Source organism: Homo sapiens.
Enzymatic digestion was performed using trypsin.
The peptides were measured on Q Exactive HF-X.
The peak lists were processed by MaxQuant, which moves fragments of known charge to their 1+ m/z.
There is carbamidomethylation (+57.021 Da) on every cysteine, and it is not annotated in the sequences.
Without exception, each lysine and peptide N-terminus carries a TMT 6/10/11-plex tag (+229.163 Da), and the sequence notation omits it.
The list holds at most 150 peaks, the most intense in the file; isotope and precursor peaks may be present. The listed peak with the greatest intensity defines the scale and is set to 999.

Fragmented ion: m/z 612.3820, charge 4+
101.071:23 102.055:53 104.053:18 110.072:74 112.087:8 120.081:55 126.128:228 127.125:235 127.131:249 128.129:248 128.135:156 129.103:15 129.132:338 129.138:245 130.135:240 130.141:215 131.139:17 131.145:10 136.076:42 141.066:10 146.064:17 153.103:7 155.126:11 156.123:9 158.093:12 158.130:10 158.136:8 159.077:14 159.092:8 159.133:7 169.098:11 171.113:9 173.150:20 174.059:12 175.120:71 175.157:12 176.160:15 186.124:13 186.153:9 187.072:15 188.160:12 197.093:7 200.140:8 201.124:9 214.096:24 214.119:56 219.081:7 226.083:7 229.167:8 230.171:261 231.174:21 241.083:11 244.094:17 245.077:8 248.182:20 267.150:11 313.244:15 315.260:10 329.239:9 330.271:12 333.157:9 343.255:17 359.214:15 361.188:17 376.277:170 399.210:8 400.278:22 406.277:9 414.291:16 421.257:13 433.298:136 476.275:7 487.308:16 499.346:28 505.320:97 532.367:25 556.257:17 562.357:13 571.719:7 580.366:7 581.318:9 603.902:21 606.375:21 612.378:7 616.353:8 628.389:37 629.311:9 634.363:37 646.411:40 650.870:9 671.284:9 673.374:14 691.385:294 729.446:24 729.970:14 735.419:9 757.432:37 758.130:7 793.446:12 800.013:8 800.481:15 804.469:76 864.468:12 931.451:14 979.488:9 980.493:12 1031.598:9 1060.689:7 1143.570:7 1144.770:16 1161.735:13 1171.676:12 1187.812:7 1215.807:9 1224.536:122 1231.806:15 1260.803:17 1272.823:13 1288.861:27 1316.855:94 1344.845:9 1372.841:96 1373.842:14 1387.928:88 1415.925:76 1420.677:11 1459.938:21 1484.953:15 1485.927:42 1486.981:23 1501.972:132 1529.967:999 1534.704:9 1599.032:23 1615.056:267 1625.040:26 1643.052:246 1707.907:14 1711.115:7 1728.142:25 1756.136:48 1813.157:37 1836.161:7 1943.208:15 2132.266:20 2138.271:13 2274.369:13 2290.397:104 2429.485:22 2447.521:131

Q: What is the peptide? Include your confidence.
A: EAKKATVNLLGEEK
Confidence: 99%

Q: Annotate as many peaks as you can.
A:
376.277  y1
505.320  y2
634.363  y3
691.385  y4
804.469  y5
1031.598  y7
359.214  b1
1144.770  b4
1215.807  b5
1316.855  b6
1415.925  b7
1529.967  b8
1643.052  b9
1756.136  b10
1813.157  b11
487.308  y2-18
616.353  y3-18
673.374  y4-18
1625.040  b9-18
1187.812  a5
1288.861  a6
1387.928  a7
1501.972  a8
1615.056  a9
1728.142  a10
159.077  internal GE-28
171.113  internal LG
186.124  internal VN-28
187.072  internal GE
201.124  internal TV
214.119  internal VN
102.055  immonium E
230.171  whole tag
126.128  reporter
127.125  reporter
127.131  reporter
128.129  reporter
128.135  reporter
129.132  reporter
129.138  reporter
130.135  reporter
130.141  reporter
131.139  reporter
131.145  reporter
231.174  whole tag iso1

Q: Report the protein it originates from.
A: Receptor expression-enhancing protein 5 (REEP5, Q00765), residues 173 to 186.

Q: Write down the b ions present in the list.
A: b1, b4, b5, b6, b7, b8, b9, b10 and b11.

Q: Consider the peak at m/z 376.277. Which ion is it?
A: mz=376.277; ion=y1; description=the last residue (K), charge 1+